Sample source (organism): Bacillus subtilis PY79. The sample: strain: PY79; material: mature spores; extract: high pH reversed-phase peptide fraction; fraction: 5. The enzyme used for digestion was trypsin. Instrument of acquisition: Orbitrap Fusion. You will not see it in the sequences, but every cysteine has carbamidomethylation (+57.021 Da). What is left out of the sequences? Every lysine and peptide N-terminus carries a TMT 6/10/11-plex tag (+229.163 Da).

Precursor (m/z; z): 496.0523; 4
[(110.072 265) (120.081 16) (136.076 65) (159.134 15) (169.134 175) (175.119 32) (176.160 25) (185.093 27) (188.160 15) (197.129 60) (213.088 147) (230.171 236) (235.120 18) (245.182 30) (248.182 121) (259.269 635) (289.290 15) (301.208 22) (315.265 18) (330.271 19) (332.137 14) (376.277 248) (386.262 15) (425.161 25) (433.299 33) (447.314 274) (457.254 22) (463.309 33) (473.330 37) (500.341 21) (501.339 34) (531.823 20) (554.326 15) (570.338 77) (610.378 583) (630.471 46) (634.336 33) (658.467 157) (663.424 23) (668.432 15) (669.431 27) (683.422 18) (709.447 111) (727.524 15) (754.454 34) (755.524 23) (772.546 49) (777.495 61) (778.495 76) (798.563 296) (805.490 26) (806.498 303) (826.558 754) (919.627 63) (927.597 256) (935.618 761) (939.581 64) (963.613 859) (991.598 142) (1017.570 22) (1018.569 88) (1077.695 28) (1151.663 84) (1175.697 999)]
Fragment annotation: 376.277 = y1, 447.314 = y2, 610.378 = y3, 709.447 = y4, 806.498 = y5, 301.208 = b1, 658.467 = b2, 755.524 = b3, 826.558 = b4, 963.613 = b5, 1175.697 = b7, 630.471 = a2, 727.524 = a3, 798.563 = a4, 935.618 = a5, 169.134 = internal PV-CO, 185.093 = internal PD-CO, 197.129 = internal PV, 213.088 = internal PD, 235.120 = internal HP, 110.072 = immonium H, 136.076 = immonium Y, 230.171 = tag ion
What it could be:
  AKPAHPDPVYAK (0.99)
PTMs: only the fixed ones | Molecular formula: C84[13C]12H152N19[15N]3O22 | Monoisotopic mass: 1980.1765 Da | Precursor mass error: +1.8 ppm | Cleavages seen: 10 of 11 | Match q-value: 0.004 | Specificity: one end was not made by the enzyme